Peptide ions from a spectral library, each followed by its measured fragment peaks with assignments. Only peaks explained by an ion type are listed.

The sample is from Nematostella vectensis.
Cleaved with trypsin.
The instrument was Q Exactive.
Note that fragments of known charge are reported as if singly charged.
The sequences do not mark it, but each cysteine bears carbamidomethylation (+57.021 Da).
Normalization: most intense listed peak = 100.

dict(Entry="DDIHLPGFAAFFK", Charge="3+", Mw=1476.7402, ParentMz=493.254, mz=np.array([110.07,120.08,129.10,130.09,147.11,191.12,219.11,223.15,251.15,290.15,294.18,364.23,434.22,441.25,481.20,512.29,566.29,583.32,594.29,748.36,884.46,895.43]), intensity=np.array([49,100,32,7,21,6,7,6,15,10,28,8,7,22,32,32,6,30,34,16,12,6]), ann=["immonium H","immonium F","y1-H2O","y1-NH3","y1","int. FA-CO","int. FA","int. IH-CO","int. IH","int. FAA","y2","int. IHL","y8-NH3++","y3","b4","y4","a5","y5","b5","b7","y8","b8"])
Estimated confidence: 0.99

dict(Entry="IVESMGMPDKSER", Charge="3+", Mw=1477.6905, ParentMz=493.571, mz=np.array([102.05,104.05,175.12,185.16,189.09,199.07,201.12,213.16,217.08,229.12,276.10,341.18,405.14,519.29,683.31,731.37,919.43,1050.47,1137.50,1248.53,1266.55]), intensity=np.array([6,12,10,66,5,7,6,20,12,3,9,5,3,18,15,100,22,15,31,21,40]), ann=["immonium E","immonium M","y1","a2","int. ES-CO","int. ES-H2O","int. VE-CO","b2","int. ES","int. VE","int. SMG","int. PDK","int. ESMG","y4","y12++","y6","y8","y9","y10","y11-H2O","y11"])
Estimated confidence: 0.99

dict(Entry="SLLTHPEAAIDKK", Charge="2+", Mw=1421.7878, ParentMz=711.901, mz=np.array([110.07,129.10,130.09,147.11,173.13,201.12,239.11,244.13,257.20,275.21,314.21,369.18,524.32,534.30,552.31,597.29,611.84,853.48,871.49,1008.55,1033.56,1109.60,1148.59,1276.69,1422.80]), intensity=np.array([18,61,6,14,10,18,6,6,5,24,6,5,12,12,13,7,7,4,51,21,7,17,22,4,100]), ann=["immonium H","y1-H2O","y1-NH3","y1","a2","b2","int. TH","int. DK","y2-H2O","y2","b3","int. PEAA","a5","b5-H2O","b5","int. PEAAID","y11++","y8-H2O","y8","y9","b10","y10","b11","b12","precursor"])
Estimated confidence: 0.99

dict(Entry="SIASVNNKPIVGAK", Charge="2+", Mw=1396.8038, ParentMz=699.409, mz=np.array([129.10,130.09,147.11,173.13,201.12,272.16,275.17,341.18,374.24,470.78,584.38,923.53,940.56,1039.62,1126.66,1179.67,1197.69]), intensity=np.array([23,10,22,86,55,18,39,20,14,11,42,15,37,25,38,12,100]), ann=["y1-H2O","y1-NH3","y1","a2","b2","b3","y3","b4-H2O","y4","y9++","y6","y9-NH3","y9","y10","y11","y12-H2O","y12"])
Estimated confidence: 0.99

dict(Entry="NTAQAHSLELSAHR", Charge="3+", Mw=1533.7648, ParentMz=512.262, mz=np.array([110.07,175.12,188.10,209.10,216.10,383.21,470.25,583.33,712.37,825.45,912.49,1049.55,1120.58,1248.64,1301.66,1319.68]), intensity=np.array([26,26,26,8,22,13,37,35,25,18,30,28,20,14,15,100]), ann=["immonium H","y1","a2","int. AH","b2","y3","y4","y5","y6","y7","y8","y9","y10","y11","y12-H2O","y12"])
Estimated confidence: 0.99

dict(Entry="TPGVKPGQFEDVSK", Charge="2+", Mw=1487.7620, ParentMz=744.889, mz=np.array([129.10,130.09,147.11,155.08,171.11,199.11,216.13,234.14,238.12,254.15,256.13,283.17,327.20,333.21,355.20,382.24,448.24,483.29,578.79,671.84,674.28,724.35,1006.48,1134.57,1156.56,1290.66,1387.72]), intensity=np.array([83,14,24,11,16,13,10,46,5,10,32,4,30,13,32,4,5,10,19,4,15,3,100,21,5,16,29]), ann=["y1-H2O","y1-NH3","y1","int. PG","a2","b2","y2-H2O","y2","b3-H2O","int. PGV","b3","int. KPG","a4","y3","b4","int. PGVK","y4","b5","b11++","b13++","int. PGQFED","y6","y9","y10","b11","y12","y13"])
Estimated confidence: 0.99